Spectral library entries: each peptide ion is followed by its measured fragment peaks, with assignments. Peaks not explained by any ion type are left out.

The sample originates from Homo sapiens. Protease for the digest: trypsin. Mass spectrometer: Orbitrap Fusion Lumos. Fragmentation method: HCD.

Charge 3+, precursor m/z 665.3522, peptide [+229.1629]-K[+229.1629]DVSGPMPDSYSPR
351.731, 100 [b2^2]
609.299, 69 [y5]
473.292, 49 [b5^2]
821.378, 46 [y7]
587.339, 38 [b7^2]
693.379, 35 [b9^2]
521.818, 33 [b6^2]
230.170, 30 [whole tag]
255.145, 24 [y2-NH3]
444.781, 21 [b4^2]
1292.591, 20 [y12]
1193.522, 18 [y11]
175.119, 16 [y1]
736.896, 13 [b10^2]
401.266, 13 [b3^2]
1106.495, 12 [y10]
945.574, 12 [b5]
702.455, 12 [b2]
1049.469, 12 [y9]
1173.670, 11 [b7]
724.327, 11 [y6]
272.172, 10 [y2]
136.075, 9 [immonium Y]
342.177, 9 [y3-NH3]
952.410, 9 [y8]
659.352, 8 [p-H2O^3]
1145.672, 8 [a7]
727.889, 8 [b10-H2O^2]
888.552, 7 [b4]
213.087, 6 [internal PD]
300.117, 5 [internal PDS]
1407.636, 5 [y13]
411.192, 4 [y7^2]
801.531, 4 [b3]
158.092, 4 [y1-NH3]
Probability: 0.99

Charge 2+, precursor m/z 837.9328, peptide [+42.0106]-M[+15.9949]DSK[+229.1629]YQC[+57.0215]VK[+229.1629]
805.934, 100 [p-CH4SO^2]
685.896, 30 [y7^2]
230.169, 21 [whole tag]
376.276, 8 [y1]
926.498, 5 [y5]
763.437, 5 [y4]
743.419, 5 [y8^2]
976.501, 5 [b6-CH4SO]
848.436, 5 [b5-CH4SO]
635.377, 4 [y3]
1235.591, 3 [b8-CH4SO]
136.076, 2 [immonium Y]
Probability: 0.99

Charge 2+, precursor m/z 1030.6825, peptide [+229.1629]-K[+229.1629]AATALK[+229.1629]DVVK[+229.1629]
743.985, 100 [b8^2]
230.170, 70 [whole tag]
1486.963, 62 [b8]
574.413, 58 [y3]
376.278, 51 [y1]
843.053, 48 [b10^2]
587.428, 40 [b1]
1021.694, 33 [p-H2O^2]
1473.953, 31 [y10]
793.511, 30 [b9^2]
729.500, 24 [b3]
1331.874, 18 [y8]
475.345, 13 [y2]
658.471, 13 [b2]
Probability: 0.99